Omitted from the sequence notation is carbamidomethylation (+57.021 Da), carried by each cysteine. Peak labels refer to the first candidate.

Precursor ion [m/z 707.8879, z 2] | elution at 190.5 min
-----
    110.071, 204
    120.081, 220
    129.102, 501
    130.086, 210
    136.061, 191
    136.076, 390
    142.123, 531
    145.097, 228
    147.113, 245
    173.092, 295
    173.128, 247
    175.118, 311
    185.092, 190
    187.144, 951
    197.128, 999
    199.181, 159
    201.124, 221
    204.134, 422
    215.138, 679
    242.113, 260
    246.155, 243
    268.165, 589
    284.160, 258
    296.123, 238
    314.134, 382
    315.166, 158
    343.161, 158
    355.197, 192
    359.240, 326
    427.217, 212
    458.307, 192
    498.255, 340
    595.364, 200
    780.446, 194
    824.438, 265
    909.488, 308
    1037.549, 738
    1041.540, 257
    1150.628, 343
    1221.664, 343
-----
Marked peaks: y1 +K at 147.113, y2 +G at 204.134, y1-H2O at 129.102, y1-NH3 at 130.086, y3-H2O at 315.166, imm. H at 110.071, imm. F at 120.081
Peptide call: FGLNHVTSLIEGK
Confidence: possible, 60%
Runners-up: none in contention
Looks chimeric with: ITASTPSELAIQENAHVLAR/3 at m/z 707.71, with y1 at 175.118, b2 at 215.138, y2 at 246.155, y3 at 359.240, y4 at 458.307, y5 at 595.364, y7 at 780.446, y8 at 909.488, y9 at 1037.549, y10 at 1150.628, y11 at 1221.664

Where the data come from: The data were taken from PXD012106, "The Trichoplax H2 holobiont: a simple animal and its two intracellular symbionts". The sample was prepared from Trichoplax sp. H2. FASP digestion of pooled Trichoplax (10 or 30 animals), 0.8-3 ug peptide, nanoLC 75 cm C18 column with 460 min gradient, Q Exactive Plus. The proteins underwent trypsin digestion. Dissociation method: HCD.